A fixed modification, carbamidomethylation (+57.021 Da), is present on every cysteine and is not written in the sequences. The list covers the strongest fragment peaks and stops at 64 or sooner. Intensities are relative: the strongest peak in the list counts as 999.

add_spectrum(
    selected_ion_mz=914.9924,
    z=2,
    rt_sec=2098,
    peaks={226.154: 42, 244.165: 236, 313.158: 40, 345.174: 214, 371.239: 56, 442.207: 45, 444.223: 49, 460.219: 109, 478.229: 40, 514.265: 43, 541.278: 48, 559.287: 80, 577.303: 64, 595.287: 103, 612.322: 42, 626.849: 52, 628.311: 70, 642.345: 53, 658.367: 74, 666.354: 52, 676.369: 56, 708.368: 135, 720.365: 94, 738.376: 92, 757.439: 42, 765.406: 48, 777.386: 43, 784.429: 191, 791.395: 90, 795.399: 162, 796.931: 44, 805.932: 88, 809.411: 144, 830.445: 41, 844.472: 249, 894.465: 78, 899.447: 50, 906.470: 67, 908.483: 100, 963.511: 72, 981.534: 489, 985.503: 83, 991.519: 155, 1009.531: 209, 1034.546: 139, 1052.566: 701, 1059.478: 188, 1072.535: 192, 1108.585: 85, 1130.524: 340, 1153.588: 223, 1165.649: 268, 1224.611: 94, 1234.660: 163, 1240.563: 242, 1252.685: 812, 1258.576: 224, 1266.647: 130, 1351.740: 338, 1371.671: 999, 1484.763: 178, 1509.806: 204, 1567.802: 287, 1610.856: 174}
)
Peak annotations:
b14	1371.671
y12	1252.685
y10	1052.566
y9	981.534
y13	1351.740
b16-H2O	1567.802
y11	1165.649
y8	844.472
y2	244.165
b12-H2O	1153.588
int. GTVS	345.174
y15	1509.806
b11	1072.535
b15	1484.763
y16	1610.856
y12-H2O	1234.660
y10-H2O	1034.546
b5-H2O	460.219
b13-H2O	1224.611
y16++	805.932
b10	985.503
b6-H2O	559.287
y6	658.367
y9-H2O	963.511
p-NH3++	906.470
b6	577.303
y13++	676.369
y12++	626.849
y16-H2O++	796.931
y2-H2O	226.154
y7	757.439
b9-H2O	830.445
b5	478.229
Candidate peptides:
#1 FATGTVSIAHSVAELTPK (prob. 99%)
PTMs: none
Error: -1.5 ppm
Matched intensity: 67%
Bond coverage: 13 of 17
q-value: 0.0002
Measured neutral mass: 1827.970 Da

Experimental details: Source organism: Polytomella sp. SAG 198.80. The sample: strain: SAG 198.80; material: cells; medium: HBP medium with butyrate (1 gC/L); time: exponential growth phase. Peptides were produced with trypsin as the protease. For these measurements the instrument was Q Exactive HF.